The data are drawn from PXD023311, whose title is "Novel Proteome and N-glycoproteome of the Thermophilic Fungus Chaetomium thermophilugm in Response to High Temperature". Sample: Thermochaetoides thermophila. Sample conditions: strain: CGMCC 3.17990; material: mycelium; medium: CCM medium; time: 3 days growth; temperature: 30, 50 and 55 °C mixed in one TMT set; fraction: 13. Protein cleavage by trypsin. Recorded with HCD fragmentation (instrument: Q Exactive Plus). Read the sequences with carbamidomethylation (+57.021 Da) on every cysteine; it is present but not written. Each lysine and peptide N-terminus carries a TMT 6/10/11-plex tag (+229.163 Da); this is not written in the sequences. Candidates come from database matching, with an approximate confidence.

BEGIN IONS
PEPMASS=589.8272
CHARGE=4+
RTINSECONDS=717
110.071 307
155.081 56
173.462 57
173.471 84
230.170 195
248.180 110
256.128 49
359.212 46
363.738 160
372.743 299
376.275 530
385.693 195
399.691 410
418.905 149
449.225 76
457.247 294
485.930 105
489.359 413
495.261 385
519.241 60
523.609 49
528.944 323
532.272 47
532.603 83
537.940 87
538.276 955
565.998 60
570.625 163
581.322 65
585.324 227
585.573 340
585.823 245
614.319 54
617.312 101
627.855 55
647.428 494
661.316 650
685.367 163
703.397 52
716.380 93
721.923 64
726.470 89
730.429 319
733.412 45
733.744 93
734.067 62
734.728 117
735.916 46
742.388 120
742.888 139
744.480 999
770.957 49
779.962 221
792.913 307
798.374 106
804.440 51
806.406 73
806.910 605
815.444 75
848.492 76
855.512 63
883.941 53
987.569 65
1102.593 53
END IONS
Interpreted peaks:
- 110.07: immonium H
- 155.08: int. PG
- 230.17: cleaved tag
- 256.13: int. PGT
- 359.21: b1
- 363.74: y5-H2O^2+
- 372.74: y5^2+
- 376.28: y1
- 399.69: b5^2+
- 418.91: b7^3+
- 449.23: b6^2+
- 457.25: b8^3+
- 489.36: y2
- 495.26: b9^3+
- 519.24: b2
- 538.28: b10^3+
- 566.00: y11^3+
- 570.63: b11^3+
- 585.32: prec-H2O^4+
- 585.57: prec-NH3^4+
- 585.82: prec-NH3^4+ iso1
- 627.86: b7^2+
- 647.43: y4
- 661.32: b4
- 685.37: b8^2+
- 716.38: int. KDNE
- 726.47: y5-H2O
- 730.43: y9^2+
- 742.39: b9^2+
- 742.89: b9^2+ iso1
- 744.48: y5
- 770.96: y10-H2O^2+
- 779.96: y10^2+
- 798.37: b5
- 806.91: b10^2+
- 848.49: y11^2+
- 855.51: y6-H2O
- 883.94: b12^2+
- 987.57: y7
- 1102.59: y8
Candidates: {"ECAAHVKDNEPGTLK": "near certain, 99%"}
Formula: C93[13C]12H173N24[15N]3O31S
Intensity explained: 81%
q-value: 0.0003
Protein: ABM domain-containing protein (CTHT_0020870, G0S3F9)
Species: Chaetomium thermophilum
Measured neutral mass: 2355.280 Da
Order not fixed by the main ion series: none